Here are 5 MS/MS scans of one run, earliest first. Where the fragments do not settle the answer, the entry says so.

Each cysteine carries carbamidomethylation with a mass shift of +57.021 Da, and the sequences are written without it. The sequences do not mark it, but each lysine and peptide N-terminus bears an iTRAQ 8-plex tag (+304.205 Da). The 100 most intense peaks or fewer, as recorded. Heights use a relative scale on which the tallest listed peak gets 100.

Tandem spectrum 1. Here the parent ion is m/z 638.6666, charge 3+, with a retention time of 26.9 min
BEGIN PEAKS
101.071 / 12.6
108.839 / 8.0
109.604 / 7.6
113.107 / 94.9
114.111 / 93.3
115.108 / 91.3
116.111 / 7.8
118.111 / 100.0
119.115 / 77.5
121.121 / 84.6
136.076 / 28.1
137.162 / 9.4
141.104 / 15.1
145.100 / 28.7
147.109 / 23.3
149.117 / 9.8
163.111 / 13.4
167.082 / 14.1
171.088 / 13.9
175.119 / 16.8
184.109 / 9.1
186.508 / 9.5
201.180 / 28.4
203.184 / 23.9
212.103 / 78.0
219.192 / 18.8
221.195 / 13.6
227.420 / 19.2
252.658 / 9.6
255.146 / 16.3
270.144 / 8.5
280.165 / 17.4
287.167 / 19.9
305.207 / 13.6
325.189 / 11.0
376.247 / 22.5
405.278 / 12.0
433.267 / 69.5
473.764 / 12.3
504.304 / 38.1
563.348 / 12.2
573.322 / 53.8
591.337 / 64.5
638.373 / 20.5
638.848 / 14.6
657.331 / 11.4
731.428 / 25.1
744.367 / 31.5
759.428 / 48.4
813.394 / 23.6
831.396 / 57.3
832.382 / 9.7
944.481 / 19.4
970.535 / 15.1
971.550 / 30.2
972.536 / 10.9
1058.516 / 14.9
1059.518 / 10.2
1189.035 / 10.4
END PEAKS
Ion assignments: 175.119 y1, 657.331 y6, 744.367 y7, 831.396 y8, 944.481 y9, 1058.516 y10, 433.267 b1, 504.304 b2, 591.337 b3, 759.428 b5, 970.535 b7, 255.146 y2-NH3, 813.394 y8-H2O, 573.322 b3-H2O, 405.278 a1, 563.348 a3, 184.109 internal-PN-CO, 212.103 internal-PN, 325.189 internal-PNI, 101.071 Imm-Q, 113.107 reporter, 114.111 reporter, 115.108 reporter, 116.111 reporter, 118.111 reporter, 119.115 reporter, 121.121 reporter, 1059.518 y10 M+1
First choice: QASPAPNISSSSQT(-18.01)PR, probability 0.35; else QASPAPNISSS(-18.01)SQTPR, probability 0.25; else QASPAPNISSSS(-18.01)QTPR, probability 0.25
The doubt is over which residue is modified.

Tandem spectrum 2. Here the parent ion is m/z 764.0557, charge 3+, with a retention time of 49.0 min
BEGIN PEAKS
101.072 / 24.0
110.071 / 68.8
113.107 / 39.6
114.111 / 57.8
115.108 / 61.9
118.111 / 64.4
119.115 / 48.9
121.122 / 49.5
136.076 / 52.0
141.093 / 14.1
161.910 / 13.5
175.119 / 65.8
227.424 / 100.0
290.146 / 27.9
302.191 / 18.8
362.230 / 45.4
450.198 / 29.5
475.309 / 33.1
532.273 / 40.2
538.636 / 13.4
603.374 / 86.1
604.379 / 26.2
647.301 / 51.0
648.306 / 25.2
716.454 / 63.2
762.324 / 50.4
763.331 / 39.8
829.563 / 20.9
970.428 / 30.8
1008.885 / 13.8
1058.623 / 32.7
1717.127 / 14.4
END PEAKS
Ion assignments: 175.119 y1, 290.146 y2, 532.273 y4, 647.301 y5, 762.324 y6, 450.198 y7(2+), 970.428 y8, 362.230 b1, 475.309 b2, 603.374 b3, 716.454 b4, 1058.623 b7, 101.072 Imm-Q, 110.071 Imm-H, 136.076 Imm-Y, 113.107 reporter, 114.111 reporter, 115.108 reporter, 118.111 reporter, 119.115 reporter, 121.122 reporter, 604.379 b3 M+1, 648.306 y5 M+1, 763.331 y6 M+1
First choice: GIQLLNDYVAHN(+0.98)DIEDR, probability 0.99
Molecular formula: C92[13C]7H156N27[15N]O34; Explained intensity: 84%; Bond coverage: 12 of 16

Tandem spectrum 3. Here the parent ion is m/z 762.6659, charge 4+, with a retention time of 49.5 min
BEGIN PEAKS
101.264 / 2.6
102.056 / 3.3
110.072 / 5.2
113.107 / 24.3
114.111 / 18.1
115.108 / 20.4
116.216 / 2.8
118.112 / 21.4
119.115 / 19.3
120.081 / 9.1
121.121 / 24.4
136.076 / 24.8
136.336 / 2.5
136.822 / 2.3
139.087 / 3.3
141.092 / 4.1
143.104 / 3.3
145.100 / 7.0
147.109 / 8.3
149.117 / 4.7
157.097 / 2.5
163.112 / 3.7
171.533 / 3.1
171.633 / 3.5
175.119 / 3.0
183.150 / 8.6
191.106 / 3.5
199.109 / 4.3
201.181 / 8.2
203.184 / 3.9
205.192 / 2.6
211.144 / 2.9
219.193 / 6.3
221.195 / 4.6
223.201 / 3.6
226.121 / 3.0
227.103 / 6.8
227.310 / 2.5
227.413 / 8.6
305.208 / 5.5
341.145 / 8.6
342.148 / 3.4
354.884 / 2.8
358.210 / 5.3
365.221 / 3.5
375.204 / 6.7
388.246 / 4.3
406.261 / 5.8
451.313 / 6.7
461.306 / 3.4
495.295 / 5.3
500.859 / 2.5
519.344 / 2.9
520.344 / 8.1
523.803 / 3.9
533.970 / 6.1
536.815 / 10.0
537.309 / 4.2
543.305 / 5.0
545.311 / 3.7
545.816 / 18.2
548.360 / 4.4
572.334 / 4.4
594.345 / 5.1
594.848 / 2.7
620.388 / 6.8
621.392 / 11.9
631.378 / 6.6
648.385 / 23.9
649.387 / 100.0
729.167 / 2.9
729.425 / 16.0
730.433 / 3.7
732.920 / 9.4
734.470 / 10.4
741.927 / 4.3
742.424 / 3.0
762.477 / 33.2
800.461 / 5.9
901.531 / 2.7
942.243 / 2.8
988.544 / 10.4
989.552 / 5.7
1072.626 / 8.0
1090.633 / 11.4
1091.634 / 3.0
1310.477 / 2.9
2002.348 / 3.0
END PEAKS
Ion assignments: 175.119 y1, 729.425 y7, 365.221 y7(2+), 800.461 y8, 988.544 y10, 461.306 b1, 495.295 b6(2+), 1090.633 b7, 545.816 b7(2+), 594.345 b8(2+), 741.927 b11(2+), 1072.626 b7-H2O, 536.815 b7-H2O(2+), 537.309 b7-NH3(2+), 732.920 b11-H2O(2+), 102.056 Imm-E, 136.076 Imm-Y, 113.107 reporter, 114.111 reporter, 115.108 reporter, 118.112 reporter, 119.115 reporter, 121.121 reporter, 594.848 b8(2+) M+1, 730.433 y7 M+1, 742.424 b11(2+) M+1, 989.552 y10 M+1, 1091.634 b7 M+1
First choice: RPLGNFTPPPTYAETLSTAPLTSGVR, probability 0.90
Molecular formula: C130[13C]7H219N36[15N]O41; Explained intensity: 40%; Bond coverage: 9 of 25

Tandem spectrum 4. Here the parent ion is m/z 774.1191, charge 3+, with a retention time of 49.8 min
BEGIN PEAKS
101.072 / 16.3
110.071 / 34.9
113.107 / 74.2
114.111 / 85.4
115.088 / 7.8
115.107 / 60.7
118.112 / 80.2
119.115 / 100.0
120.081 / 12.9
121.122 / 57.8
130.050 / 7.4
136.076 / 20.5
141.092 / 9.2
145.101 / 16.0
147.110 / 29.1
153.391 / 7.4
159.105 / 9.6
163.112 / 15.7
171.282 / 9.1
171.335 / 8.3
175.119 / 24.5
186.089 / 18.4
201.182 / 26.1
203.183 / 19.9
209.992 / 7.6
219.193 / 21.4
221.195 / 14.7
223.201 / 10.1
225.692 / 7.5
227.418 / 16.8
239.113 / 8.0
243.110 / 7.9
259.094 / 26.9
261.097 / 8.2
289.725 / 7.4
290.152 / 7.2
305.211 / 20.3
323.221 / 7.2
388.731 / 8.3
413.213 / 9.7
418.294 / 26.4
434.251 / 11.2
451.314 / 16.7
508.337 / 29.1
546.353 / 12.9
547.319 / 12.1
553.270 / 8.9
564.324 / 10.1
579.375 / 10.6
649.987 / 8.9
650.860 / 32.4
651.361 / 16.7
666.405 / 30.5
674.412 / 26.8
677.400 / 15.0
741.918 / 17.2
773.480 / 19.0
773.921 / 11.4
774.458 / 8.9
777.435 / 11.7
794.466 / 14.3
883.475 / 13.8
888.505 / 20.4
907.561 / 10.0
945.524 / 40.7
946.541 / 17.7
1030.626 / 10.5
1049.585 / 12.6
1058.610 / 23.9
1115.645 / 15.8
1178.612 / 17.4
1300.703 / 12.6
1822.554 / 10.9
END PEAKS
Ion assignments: 451.314 y1, 508.337 y2, 579.375 y3, 666.405 y4, 794.466 y5, 418.294 b1, 546.353 b2, 674.412 b3, 888.505 b5, 945.524 b6, 1058.610 b7, 1300.703 b10, 777.435 y5-NH3, 388.731 y5-H2O(2+), 243.110 internal-GQG, 101.072 Imm-Q, 305.211 intact tag, 113.107 reporter, 114.111 reporter, 115.107 reporter, 118.112 reporter, 119.115 reporter, 121.122 reporter
First choice: LQQVN(+0.98)GLGQGLIQSAGK, probability 0.98
Molecular formula: C87[13C]14H174N28[15N]2O31; Explained intensity: 53%; Bond coverage: 12 of 16

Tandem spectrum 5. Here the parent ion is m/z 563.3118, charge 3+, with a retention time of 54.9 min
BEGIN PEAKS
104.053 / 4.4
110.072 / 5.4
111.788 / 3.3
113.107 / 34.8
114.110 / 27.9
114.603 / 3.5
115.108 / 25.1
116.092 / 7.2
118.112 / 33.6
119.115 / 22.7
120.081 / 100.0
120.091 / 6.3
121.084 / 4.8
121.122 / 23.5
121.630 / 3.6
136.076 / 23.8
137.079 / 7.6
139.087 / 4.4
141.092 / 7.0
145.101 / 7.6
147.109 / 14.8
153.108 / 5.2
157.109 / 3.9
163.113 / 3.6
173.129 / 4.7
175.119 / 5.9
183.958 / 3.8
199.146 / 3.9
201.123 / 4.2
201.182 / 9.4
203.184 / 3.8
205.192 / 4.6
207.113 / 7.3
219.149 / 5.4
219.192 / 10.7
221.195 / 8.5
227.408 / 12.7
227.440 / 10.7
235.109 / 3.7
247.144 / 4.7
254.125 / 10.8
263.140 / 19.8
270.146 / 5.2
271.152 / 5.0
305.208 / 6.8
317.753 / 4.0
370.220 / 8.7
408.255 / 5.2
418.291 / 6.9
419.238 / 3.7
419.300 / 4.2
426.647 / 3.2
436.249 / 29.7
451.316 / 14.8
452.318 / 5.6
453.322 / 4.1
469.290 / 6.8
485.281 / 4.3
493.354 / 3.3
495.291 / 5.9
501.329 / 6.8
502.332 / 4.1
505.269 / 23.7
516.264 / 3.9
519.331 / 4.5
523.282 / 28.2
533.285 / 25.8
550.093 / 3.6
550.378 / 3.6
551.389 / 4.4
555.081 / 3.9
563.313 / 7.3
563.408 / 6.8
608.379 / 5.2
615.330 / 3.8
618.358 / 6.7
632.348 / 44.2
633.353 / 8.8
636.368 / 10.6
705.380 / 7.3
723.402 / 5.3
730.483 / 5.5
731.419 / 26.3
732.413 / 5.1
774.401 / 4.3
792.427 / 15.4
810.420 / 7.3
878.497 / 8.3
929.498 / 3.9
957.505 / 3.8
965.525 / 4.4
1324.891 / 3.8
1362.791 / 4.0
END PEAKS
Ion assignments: 263.140 y2, 419.238 y3, 533.285 y4, 632.348 y5, 731.419 y6, 878.497 y7, 965.525 y8, 436.249 b1, 523.282 b2, 636.368 b3, 723.402 b4, 810.420 b5, 957.505 b6, 516.264 y4-NH3, 615.330 y5-NH3, 505.269 b2-H2O, 618.358 b3-H2O, 705.380 b4-H2O, 792.427 b5-H2O, 408.255 a1, 495.291 a2, 608.379 a3, 563.313 precursor(3+), 173.129 internal-SL-CO, 201.123 internal-SL, 207.113 internal-SF-CO, 219.149 internal-FV-CO, 235.109 internal-SF, 247.144 internal-FV, 271.152 internal-NR, 370.220 internal-VNR, 469.290 internal-VVNR, 104.053 Imm-M, 113.107 reporter, 114.110 reporter, 115.108 reporter, 118.112 reporter, 119.115 reporter, 121.122 reporter, 633.353 y5 M+1
First choice: MSLSSFVVNRPF, probability 0.99
Molecular formula: C70[13C]7H122N19[15N]O20S; Explained intensity: 56%; Bond coverage: 10 of 11

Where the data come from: This one is from Capra hircus. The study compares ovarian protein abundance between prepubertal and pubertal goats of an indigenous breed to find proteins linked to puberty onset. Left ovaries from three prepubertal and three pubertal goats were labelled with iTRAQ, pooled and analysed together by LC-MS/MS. Sample details: strain: Anhui white goat; material: ovary; itraq mix: prepubertal and pubertal ovaries. Peptides were produced with trypsin as the protease. Instrument | Q Exactive HF.